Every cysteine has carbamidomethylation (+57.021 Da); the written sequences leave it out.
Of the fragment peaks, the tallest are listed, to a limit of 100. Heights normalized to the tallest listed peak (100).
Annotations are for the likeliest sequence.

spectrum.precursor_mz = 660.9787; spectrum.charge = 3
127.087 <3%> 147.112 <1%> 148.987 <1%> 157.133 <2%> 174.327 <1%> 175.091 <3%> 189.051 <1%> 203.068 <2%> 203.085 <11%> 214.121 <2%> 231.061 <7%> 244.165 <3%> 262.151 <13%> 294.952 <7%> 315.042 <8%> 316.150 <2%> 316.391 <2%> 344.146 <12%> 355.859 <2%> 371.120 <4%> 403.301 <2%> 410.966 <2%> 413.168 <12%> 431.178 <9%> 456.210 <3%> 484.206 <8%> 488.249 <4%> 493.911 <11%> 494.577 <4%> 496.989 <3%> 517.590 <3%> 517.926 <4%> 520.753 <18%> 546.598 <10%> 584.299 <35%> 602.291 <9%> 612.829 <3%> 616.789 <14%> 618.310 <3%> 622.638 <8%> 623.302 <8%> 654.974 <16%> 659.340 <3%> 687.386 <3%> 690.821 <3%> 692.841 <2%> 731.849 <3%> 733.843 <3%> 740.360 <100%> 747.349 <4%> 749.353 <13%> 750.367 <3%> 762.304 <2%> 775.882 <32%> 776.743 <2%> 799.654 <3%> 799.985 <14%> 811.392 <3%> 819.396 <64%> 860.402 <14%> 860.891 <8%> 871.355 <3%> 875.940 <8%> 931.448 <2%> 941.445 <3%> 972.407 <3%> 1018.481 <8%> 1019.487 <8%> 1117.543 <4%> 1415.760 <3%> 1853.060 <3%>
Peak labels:
740.360 y13++
819.396 y15++
584.299 y16+++
775.882 y14++
520.753 y9++
654.974 prec-H2O+++
860.402 b16++
616.789 b12++
262.151 y2+
749.353 y6+
413.168 b4-H2O+
344.146 b3+
546.598 y15+++
431.178 b4+
602.291 y5+
484.206 b5-H2O+
622.638 y17+++
875.940 y16++
231.061 b2+
488.249 y4+
747.349 b14++
941.445 b9+
731.849 y13-NH3++
316.150 a3+
203.068 a2+
Best match: DDLSAPGREPGHFNPESR (99%)
Modified residues: none | Molecular formula: C83H125N27O30 | Monoisotopic mass: 1979.9086 Da | Matched intensity: 70% | Protein match: Leucine-rich repeat flightless-interacting protein 1 (LRRFIP1, Q32MZ4) | Position in protein: 772-789 | Observed mass: 1979.914 Da

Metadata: Sample: Homo sapiens. The fragments were produced by HCD.